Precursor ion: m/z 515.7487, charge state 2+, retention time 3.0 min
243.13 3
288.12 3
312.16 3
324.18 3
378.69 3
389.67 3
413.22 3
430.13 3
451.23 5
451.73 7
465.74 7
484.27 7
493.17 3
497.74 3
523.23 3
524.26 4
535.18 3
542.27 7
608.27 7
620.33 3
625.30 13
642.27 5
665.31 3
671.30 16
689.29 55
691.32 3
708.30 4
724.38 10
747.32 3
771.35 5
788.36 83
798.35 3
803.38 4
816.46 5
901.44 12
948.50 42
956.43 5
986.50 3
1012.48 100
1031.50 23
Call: ELVM(ox)EEHK [99%]
Mods: oxidation on M4
Formula: C43H71N11O16S
Precursor error: +2.7 ppm
Backbone bonds with an ion: 5 of 7
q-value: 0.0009
Neutral mass: 1029.483 Da
Order not shown by the fragments: M4-E5, H7-K8
Peak annotations:
mz,ion
413.22,y3 +EHK
689.29,y5 +M(ox)E
788.36,y6 +V
901.44,y7 +L
451.23,y7(2+)
243.13,b2 +EL
747.32,b6
625.30,y5-CH4SO

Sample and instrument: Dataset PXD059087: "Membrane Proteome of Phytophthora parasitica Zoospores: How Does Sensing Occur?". The material is from Phytophthora nicotianae. Conditions of this sample: material: zoospore flagella membrane fraction; time: zoospore stage; medium: V8 liquid medium, then 2% water agar for 7 days, zoospores released in water; extract: membrane-enriched (Mem-PER), SDS-PAGE gel band in-gel tryptic digest. Protein digestion was performed with trypsin. Note that the instrument was timsTOF Pro.